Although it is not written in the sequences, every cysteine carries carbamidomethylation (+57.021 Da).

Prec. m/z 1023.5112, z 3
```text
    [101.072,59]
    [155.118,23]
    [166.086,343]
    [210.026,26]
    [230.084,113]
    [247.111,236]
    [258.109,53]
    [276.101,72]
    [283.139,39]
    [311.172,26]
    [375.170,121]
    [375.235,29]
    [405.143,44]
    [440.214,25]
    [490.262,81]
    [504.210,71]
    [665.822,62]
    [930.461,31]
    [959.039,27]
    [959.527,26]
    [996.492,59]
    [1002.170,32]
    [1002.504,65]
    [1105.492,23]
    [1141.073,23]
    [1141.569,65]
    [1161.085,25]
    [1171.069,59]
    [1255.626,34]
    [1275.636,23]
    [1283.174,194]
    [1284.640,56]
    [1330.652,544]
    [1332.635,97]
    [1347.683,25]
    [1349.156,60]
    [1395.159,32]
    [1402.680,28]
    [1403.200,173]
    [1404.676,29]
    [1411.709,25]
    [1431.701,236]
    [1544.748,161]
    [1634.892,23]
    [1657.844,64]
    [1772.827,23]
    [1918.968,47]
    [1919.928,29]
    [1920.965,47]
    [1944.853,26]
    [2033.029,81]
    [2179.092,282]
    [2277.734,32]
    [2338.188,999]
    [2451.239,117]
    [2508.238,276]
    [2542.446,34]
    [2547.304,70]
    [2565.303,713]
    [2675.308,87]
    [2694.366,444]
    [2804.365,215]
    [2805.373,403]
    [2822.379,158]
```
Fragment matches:
101.072  immonium Q
247.111  b_2
258.109  internal QE
276.101  internal M[Oxidation]Q
311.172  b_3-CH4SO
375.170  b_3
375.235  y_3
405.143  internal M[Oxidation]QE
440.214  b_4-CH4SO
490.262  y_4
504.210  b_4
665.822  y_11 2+
1002.170  p-CH4SO 3+
1002.504  p-CH4SO 3+ isotope
1105.492  y_9
1141.073  y_19 2+
1161.085  y_20-NH3 2+
1283.174  y_23 2+
1330.652  y_11
1347.683  y_24 2+
1402.680  y_25-H2O 2+
1403.200  y_25-NH3 2+
1411.709  y_25 2+
1431.701  y_12
1657.844  y_14
1919.928  y_16
2033.029  y_17
2338.188  y_20
2451.239  y_21
2508.238  y_22
2547.304  y_23-H2O
2565.303  y_23
2694.366  y_24
2804.365  y_25-H2O
2805.373  y_25-NH3
2822.379  y_25
Candidate peptides:
- VM[Oxidation]QEGGLGTFLFDLLTPKEEEIDDVTR - 99%
Calculated mass: 3067.5060 Da; Intensity explained: 75%; Backbone bonds with an ion: 15 of 26; Protein match: Phosphoribosyltransferase (ACA1_155760, L8H1J0); Position in protein: 46-72; Organism: Acanthamoeba castellanii; Measured neutral mass: 3067.512 Da

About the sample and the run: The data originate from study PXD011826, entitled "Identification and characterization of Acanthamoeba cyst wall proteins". Sample organism: Acanthamoeba castellanii str. Neff. Cysts bead-beaten, cyst walls purified on Percoll gradient and membrane filtration, reduced, alkylated, trypsin or chymotrypsin digestion; C18 nanoUPLC, 2-40% ACN gradient 40 or 90 min, Q Exactive or Q Exactive HF, data-dependent. Peptides were generated by digestion with trypsin.